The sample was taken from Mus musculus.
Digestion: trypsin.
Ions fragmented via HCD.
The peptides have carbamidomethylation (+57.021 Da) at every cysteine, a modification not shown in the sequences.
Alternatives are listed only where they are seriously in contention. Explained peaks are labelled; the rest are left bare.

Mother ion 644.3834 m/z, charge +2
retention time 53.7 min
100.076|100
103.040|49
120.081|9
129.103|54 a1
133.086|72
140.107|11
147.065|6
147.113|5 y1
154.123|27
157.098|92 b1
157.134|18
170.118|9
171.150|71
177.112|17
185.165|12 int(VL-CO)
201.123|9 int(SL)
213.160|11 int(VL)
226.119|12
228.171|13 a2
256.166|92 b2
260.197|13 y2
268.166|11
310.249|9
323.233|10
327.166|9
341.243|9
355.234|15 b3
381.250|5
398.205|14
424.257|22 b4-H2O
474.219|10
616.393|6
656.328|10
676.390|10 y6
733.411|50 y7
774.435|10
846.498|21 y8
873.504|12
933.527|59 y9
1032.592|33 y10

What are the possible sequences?
[+43.0058]-LVVSLGTTDVLK
Certainty: probable

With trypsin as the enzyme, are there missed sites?
No.

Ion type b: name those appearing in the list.
b1, b2 and b3.

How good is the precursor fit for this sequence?
The error is +6.0 ppm, given a calculated m/z of 644.3796.